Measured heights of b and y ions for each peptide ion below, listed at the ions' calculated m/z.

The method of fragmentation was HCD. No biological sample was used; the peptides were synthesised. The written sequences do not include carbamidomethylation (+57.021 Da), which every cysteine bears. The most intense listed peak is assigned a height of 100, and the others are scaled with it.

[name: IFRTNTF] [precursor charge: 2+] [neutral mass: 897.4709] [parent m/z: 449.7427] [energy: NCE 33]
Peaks
166.0863:94 y1
267.1339:22 y2
632.3515:60 b5
638.3256:50 y5
733.3992:26 b6
785.3940:100 y6

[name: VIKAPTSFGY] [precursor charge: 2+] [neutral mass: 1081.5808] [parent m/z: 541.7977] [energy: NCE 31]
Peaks
182.0812:77 y1
213.1598:29 b2
239.1026:88 y2
341.2547:4 b3
386.1711:11 y3
412.2918:18 b4
473.2031:2 y4
492.2635:2 y9^2+
509.3446:1 b5
574.2507:2 y5
610.3923:2 b6
671.3035:35 y6
697.4243:14 b7
742.3406:18 y7
844.4927:13 b8
870.4356:100 y8
901.5142:10 b9
983.5197:18 y9

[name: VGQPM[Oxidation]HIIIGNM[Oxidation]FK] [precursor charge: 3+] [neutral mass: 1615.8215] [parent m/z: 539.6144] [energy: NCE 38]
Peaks
147.1128:47 y1
157.0972:52 b2
285.1557:37 b3
294.1812:51 y2
333.6550:3 b6^2+
382.2085:4 b4
441.2166:22 y3
544.7997:40 y9^2+
555.2595:16 y4
612.2810:98 y5
618.3174:9 y10^2+
666.3028:15 b6
666.8438:23 y11^2+
725.3651:83 y6
779.3868:10 b7
838.4492:100 y7
892.4709:12 b8
951.5332:44 y8
1088.5922:24 y9

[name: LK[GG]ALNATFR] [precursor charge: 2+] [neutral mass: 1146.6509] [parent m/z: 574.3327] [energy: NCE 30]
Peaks
175.1190:5 y1
322.1874:2 y2
356.2292:8 b2
423.2350:4 y3
427.2664:8 b3
494.2722:7 y4
517.7907:23 y8^2+
540.3504:2 b4
608.3151:17 y5
721.3992:26 y6
792.4363:100 y7
1034.5741:7 y8

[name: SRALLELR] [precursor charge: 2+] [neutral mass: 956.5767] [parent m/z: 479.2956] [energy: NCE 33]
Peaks
175.1190:55 y1
244.1404:10 b2
271.1765:13 b5^2+
288.2030:100 y2
417.2456:9 y3
428.2616:7 b4
435.7796:3 y7^2+
530.3297:19 y4
541.3456:21 b5
643.4138:21 y5
670.3882:98 b6
714.4509:57 y6
783.4723:18 b7

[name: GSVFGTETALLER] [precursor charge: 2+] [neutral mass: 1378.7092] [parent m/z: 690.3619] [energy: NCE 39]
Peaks
145.0608:5 b2
175.1190:42 y1
244.1292:19 b3
304.1616:14 y2
417.2456:17 y3
530.3297:15 y4
601.3668:22 y5
702.4145:54 y6
831.4570:32 y7
932.5048:25 y8
989.5262:100 y9
1136.5946:61 y10

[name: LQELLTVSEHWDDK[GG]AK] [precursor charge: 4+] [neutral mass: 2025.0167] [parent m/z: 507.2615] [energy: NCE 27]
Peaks
147.1128:11 y1
218.1499:2 y2
242.1499:20 b2
371.1925:32 b3
443.5458:2 y10^3+
460.2878:7 y3
484.2766:39 b4
571.7649:5 y8^2+
575.3148:9 y4
597.3607:13 b5
615.2809:100 y9^2+
627.3110:8 b15^3+
664.8151:55 y10^2+
690.3417:12 y5
698.4083:7 b6
715.3389:59 y11^2+
771.8810:4 y12^2+
876.4210:15 y6
1013.4799:4 y7

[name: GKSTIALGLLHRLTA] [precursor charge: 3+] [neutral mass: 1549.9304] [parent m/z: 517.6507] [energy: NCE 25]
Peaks
186.1237:30 b2
191.1026:2 y2
273.1557:4 b3
299.1770:6 y5^2+
355.7190:7 y6^2+
374.2034:1 b4
412.2610:3 y7^2+
421.2607:1 b9^2+
440.7718:6 y8^2+
460.2878:7 y4
487.2875:2 b5
497.3138:6 y9^2+
532.8324:13 y10^2+
546.3322:2 b11^2+
558.3246:5 b6
589.3744:10 y11^2+
597.3467:21 y5
624.3828:1 b12^2+
639.8983:15 y12^2+
671.4086:3 b7
680.9248:2 b13^2+
683.4142:100 y13^2+
710.4308:12 y6
728.4301:8 b8
823.5148:3 y7
841.5142:7 b9
880.5363:9 y8
993.6204:3 y9
1064.6575:2 y10

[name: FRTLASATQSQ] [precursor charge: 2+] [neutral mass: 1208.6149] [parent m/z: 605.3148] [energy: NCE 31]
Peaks
147.0764:65 y1
234.1084:100 y2
362.1670:6 y3
374.2110:8 b7^2+
424.7349:10 b8^2+
463.2147:4 y4
518.3085:12 b4
532.2802:6 b10^2+
589.3456:43 b5
676.3777:27 b6
747.4148:56 b7
848.4625:48 b8
976.5211:83 b9
1063.5531:33 b10